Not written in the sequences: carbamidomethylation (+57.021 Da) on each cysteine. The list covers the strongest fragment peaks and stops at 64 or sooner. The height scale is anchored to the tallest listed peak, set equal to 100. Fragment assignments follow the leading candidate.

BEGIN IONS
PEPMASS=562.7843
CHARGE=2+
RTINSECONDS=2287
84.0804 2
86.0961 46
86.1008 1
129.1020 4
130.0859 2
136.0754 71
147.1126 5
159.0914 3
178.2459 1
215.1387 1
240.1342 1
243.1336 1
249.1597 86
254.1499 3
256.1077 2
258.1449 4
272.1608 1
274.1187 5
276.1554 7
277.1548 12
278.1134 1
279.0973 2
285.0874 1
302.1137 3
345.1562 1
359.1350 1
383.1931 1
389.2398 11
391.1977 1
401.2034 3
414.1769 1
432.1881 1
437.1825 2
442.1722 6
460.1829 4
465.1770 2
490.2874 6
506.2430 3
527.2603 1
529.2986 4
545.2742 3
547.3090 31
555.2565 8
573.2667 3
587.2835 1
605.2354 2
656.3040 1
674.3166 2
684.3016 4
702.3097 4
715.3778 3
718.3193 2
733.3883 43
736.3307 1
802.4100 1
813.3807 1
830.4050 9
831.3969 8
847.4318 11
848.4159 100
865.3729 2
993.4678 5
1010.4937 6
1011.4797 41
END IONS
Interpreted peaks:
- 848.4159: y7
- 249.1597: a2
- 136.0754: immonium Y
- 86.0961: immonium L/I
- 733.3883: y6
- 1011.4797: y8
- 547.3090: y5
- 277.1548: b2
- 389.2398: y3
- 830.4050: y7-H2O
- 831.3969: b7-H2O
- 276.1554: y2
- 490.2874: y4
- 147.1126: y1
- 993.4678: y8-H2O
- 274.1187: internal-N(+0.98)W-CO
- 258.1449: y2-H2O
- 129.1020: y1-H2O
- 460.1829: internal-N(+0.98)WGT
- 529.2986: y5-H2O
- 302.1137: internal-N(+0.98)W
- 506.2430: y8++
- 159.0914: immonium W
- 401.2034: internal-GTLE
- 254.1499: internal-GTL-H2O
- 715.3778: y6-H2O
- 279.0973: internal-YN(+0.98)
- 84.0804: immonium K-NH3
- 718.3193: b6-H2O
- 130.0859: y1-NH3
- 465.1770: internal-YN(+0.98)W
- 345.1562: internal-WGT
- 243.1336: internal-LE
- 359.1350: internal-N(+0.98)WG
- 272.1608: internal-GTL
- 215.1387: internal-TL
- 736.3307: b6
Candidate: IYN(+0.98)WGTLEK (firm)
Mods: deamidation on N3 | Theoretical neutral mass: 1123.5550 Da | Share of listed intensity explained: 88% | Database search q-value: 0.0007 | Observed mass: 1123.554 Da

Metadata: The material is from Prevotella intermedia ATCC 25611 = DSM 20706. Experimental condition: strain: ATCC 25611. Proteolysis was carried out with trypsin. The experiment used Orbitrap Fusion Lumos as its mass spectrometer.